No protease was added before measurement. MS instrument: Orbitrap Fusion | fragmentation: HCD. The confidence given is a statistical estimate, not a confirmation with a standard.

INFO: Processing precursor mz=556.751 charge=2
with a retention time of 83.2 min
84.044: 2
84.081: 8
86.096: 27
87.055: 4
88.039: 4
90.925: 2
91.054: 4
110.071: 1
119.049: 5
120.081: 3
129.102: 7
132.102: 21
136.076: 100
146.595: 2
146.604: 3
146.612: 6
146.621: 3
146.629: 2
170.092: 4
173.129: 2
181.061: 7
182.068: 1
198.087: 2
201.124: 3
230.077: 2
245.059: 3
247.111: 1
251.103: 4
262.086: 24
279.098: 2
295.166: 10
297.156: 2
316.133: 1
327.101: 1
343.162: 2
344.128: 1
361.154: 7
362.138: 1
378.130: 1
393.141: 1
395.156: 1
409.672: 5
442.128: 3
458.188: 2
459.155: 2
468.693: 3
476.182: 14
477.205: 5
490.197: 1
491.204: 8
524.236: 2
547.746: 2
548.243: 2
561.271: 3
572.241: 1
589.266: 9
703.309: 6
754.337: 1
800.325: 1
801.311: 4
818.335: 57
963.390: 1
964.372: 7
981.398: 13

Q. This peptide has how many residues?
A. It contains 9 residues.

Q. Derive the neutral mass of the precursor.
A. It is 1111.487 Da, since (m/z − 1.00728) × 2 gives that value.

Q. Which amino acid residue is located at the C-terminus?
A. Leucine or isoleucine (L/I)

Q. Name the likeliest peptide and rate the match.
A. NM(ox)VDLNDYL (near certain)

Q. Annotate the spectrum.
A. {"imm. L/I": 86.096, "a1": 87.055, "imm. D": 88.039, "y1": 132.102, "imm. Y": 136.076, "b2-CH4SO": 198.087, "internal-ND": 230.077, "b2-NH3": 245.059, "internal-M(ox)V": 247.111, "internal-DY-CO": 251.103, "b2": 262.086, "internal-DY": 279.098, "y2": 295.166, "b3-CH4SO": 297.156, "internal-DLN": 343.162, "b3-NH3": 344.128, "b3": 361.154, "internal-M(ox)VD": 362.138, "internal-NDY": 393.141, "internal-DLND": 458.188, "b4-NH3": 459.155, "b4": 476.182, "y4": 524.236, "precursor-H2O 2+": 547.746, "precursor-NH3 2+": 548.243, "a5": 561.271, "b5-NH3": 572.241, "b5": 589.266, "b6": 703.309, "b7-CH4SO": 754.337, "b7-H2O": 800.325, "b7-NH3": 801.311, "b7": 818.335, "b8-H2O": 963.390, "b8-NH3": 964.372, "b8": 981.398}